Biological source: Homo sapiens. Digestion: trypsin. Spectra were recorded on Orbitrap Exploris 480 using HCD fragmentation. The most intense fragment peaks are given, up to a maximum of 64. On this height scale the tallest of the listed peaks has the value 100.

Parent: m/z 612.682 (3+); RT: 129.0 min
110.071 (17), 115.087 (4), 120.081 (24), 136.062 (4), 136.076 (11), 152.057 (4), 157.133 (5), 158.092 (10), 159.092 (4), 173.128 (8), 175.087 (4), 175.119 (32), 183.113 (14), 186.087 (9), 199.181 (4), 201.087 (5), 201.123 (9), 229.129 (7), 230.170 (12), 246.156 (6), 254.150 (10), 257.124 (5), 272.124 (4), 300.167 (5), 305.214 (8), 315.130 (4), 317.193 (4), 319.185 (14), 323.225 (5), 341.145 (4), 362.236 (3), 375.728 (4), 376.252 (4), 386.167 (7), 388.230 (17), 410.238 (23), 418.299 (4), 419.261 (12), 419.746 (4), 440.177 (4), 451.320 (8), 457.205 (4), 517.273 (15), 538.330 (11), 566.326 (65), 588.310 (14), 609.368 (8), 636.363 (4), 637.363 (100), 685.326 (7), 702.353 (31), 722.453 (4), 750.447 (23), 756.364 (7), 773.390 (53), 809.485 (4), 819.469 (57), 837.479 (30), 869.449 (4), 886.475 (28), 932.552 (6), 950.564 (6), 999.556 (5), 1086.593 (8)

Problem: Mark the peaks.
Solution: 175.119: y1; 246.156: y2; 317.193: y3; 388.230: y4; 517.273: y5; 588.310: y6; 702.353: y7; 773.390: y8; 886.475: y9; 999.556: y10; 1086.593: y11; 362.236: b1; 419.261: b2; 566.326: b3; 637.363: b4; 750.447: b5; 837.479: b6; 950.564: b7; 158.092: y1-NH3; 229.129: y2-NH3; 300.167: y3-NH3; 685.326: y7-NH3; 756.364: y8-NH3; 869.449: y9-NH3; 819.469: b6-H2O; 932.552: b7-H2O; 538.330: a3; 609.368: a4; 722.453: a5; 809.485: a6; 173.128: internal LS-CO; 183.113: internal LS-H2O; 186.087: internal AN; 201.087: internal AE; 201.123: internal LS; 257.124: internal ANA; 272.124: internal AEA; 315.130: internal NAE; 386.167: internal ANAE; 120.081: imm. F; 305.214: cleaved tag

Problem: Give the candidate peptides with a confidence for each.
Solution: (+304.21)-GGFALSLLANAEAAAR [99%]

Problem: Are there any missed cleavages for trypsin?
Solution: No missed cleavages.

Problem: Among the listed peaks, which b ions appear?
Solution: b1, b2, b3, b4, b5, b6 and b7.

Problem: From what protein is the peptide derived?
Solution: Junctophilin-2 (JPH2, Q9BR39), residues 198 to 213.